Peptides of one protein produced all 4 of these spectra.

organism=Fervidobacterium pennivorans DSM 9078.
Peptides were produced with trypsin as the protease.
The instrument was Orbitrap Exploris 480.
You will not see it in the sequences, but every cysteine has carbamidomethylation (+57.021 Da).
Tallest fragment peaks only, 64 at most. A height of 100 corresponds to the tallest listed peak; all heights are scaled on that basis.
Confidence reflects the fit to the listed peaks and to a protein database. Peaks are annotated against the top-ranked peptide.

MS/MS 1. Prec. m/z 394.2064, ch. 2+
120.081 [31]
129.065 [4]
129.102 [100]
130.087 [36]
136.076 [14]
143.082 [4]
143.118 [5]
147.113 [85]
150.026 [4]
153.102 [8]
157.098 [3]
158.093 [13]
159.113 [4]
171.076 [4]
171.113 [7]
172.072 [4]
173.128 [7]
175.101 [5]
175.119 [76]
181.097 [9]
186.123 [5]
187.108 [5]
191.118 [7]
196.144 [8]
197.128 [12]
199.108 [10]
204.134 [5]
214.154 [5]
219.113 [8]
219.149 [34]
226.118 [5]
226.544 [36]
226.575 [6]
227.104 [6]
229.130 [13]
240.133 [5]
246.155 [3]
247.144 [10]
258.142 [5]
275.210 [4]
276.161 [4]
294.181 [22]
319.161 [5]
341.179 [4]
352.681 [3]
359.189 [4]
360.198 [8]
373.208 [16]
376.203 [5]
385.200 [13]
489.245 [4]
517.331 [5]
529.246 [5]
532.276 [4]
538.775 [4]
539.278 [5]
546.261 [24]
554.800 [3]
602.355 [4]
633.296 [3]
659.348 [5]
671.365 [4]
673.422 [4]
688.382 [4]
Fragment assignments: 175.119: y1, 546.261: y5, 229.130: y2-NH3, 158.093: y1-NH3, 385.200: precursor-H2O++, 360.198: y3, 214.154: a2, 659.348: y6, 489.245: y4, 246.155: y2
Peptide call: QLGENAR
Chance of being right: 99%

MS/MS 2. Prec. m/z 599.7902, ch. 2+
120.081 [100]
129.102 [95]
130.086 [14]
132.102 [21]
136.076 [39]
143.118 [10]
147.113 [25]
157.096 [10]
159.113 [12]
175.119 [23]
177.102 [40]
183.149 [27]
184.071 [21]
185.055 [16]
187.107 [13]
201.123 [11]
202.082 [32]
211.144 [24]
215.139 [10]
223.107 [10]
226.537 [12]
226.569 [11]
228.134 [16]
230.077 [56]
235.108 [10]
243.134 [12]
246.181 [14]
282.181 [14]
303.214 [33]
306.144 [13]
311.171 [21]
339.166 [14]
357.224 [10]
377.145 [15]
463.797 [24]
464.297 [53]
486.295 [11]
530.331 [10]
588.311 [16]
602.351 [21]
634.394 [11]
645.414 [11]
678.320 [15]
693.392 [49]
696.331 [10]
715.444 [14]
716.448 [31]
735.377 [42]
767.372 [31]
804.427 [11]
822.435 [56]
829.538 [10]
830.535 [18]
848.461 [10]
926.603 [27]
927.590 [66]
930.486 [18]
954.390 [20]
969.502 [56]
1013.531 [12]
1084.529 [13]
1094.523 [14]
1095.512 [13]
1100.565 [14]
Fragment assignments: 120.081: immonium F, 969.502: y7, 230.077: b2, 822.435: y6, 693.392: y5, 136.076: immonium Y, 202.082: a2, 132.102: y1, 954.390: b7, 377.145: b3, 1084.529: y8, 804.427: y6-H2O, 530.331: y4
Peptide call: NDFEYREIL
Chance of being right: 99%

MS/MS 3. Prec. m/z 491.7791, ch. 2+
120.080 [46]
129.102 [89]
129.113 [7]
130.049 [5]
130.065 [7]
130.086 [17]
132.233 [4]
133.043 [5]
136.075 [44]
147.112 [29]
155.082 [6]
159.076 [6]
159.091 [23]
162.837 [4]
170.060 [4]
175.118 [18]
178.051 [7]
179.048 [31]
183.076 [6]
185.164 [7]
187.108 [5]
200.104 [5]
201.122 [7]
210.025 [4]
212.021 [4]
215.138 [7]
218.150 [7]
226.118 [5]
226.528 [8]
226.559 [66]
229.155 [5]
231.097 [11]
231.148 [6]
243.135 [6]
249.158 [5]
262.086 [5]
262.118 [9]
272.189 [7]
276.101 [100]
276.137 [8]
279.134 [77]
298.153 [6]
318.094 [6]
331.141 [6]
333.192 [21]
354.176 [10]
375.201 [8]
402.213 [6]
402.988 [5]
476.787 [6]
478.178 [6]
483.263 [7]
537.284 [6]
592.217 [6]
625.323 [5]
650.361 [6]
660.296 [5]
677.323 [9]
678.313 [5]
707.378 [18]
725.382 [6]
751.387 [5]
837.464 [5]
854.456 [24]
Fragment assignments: 129.102: y1-H2O, 120.080: immonium F, 147.112: y1, 854.456: y7, 159.091: immonium W, 333.192: b3, 707.378: y6, 130.086: y1-NH3, 262.118: FGG internal, 375.201: GGFL internal, 483.263: precursor-NH3++, 650.361: b6, 537.284: b5
Peptide call: KFGGFLWK
Chance of being right: 99%

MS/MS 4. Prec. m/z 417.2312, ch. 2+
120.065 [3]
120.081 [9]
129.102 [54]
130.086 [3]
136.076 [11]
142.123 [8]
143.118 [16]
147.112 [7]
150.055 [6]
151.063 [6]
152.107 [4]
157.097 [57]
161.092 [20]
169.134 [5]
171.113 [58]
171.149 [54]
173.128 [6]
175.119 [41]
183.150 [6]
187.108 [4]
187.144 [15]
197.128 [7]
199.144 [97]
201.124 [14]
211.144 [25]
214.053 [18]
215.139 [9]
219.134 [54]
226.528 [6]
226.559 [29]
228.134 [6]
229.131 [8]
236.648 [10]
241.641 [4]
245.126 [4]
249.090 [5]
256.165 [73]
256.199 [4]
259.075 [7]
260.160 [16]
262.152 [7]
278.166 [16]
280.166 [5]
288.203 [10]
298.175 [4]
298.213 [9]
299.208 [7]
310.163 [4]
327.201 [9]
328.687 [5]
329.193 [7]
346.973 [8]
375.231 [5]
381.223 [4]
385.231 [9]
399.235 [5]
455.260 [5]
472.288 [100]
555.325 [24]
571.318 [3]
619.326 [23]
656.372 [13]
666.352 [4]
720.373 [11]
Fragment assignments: 472.288: y4, 175.119: y1, 555.325: y5-CH4SO, 619.326: y5, 278.166: y5-CH4SO++, 187.144: a2, 656.372: y6-CH4SO, 720.373: y6, 236.648: y4++, 385.231: precursor-CH4SO++, 215.139: b2, 262.152: y2, 197.128: b2-H2O, 228.134: y4-NH3++, 375.231: y3, 455.260: y4-NH3, 298.175: b3-CH4SO, 310.163: y5++, 245.126: y2-NH3
Peptide call: LTM(ox)PISR
Chance of being right: 99%

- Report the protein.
  Permease (DUF2074) (Ferpe_0802, H9UBM5).

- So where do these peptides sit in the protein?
  LTMPISR (110-116), QLGENAR (215-221), KFGGFLWK (295-302), NDFEYREIL (359-367).

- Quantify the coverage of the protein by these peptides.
  31/514 residues (6%).